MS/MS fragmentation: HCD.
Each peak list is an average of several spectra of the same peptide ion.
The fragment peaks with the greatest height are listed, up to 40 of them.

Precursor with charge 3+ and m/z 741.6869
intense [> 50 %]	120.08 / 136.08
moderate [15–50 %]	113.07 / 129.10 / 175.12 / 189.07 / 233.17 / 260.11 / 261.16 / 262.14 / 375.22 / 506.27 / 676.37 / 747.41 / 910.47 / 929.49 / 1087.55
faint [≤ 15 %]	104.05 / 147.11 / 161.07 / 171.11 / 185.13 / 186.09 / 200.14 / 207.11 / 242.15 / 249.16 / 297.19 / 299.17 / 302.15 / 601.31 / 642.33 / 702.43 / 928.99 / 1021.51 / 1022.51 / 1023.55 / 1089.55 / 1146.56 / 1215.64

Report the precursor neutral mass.
Computed: 2222.039 Da. Method: (m/z − 1.00728) × 3.

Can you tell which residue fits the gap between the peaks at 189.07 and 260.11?
Between the peaks lies a gap of 71.04, matching alanine (A), for which the residue mass is 71.04.

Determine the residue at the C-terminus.
Lysine, i.e. K.

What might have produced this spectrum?
GMAAEGNTYTGFLYAGLMIDK
Est. probability: 0.99

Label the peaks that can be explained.
104.05: immonium M, 120.08: immonium F, 129.10: y_1-H2O, 136.08: immonium Y, 147.11: y_1, 161.07: a_2, 171.11: int(GL), 189.07: b_2, 233.17: int(FL-CO), 242.15: int(AGL), 260.11: b_3, 261.16: int(FL), 262.14: y_2, 302.15: int(GLM), 375.22: y_3, 506.27: y_4, 676.37: y_6, 747.41: y_7, 910.47: y_8, 1023.55: y_9

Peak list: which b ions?
b2 and b3.

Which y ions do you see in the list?
y1, y2, y3, y4, y6, y7, y8 and y9.

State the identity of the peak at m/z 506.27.
m/z 506.27 is y_4: the last 4 residues (MIDK), charge 1+.

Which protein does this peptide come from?
Phosphoribosylamine--glycine ligase (purD, P15640), residues 258 to 278.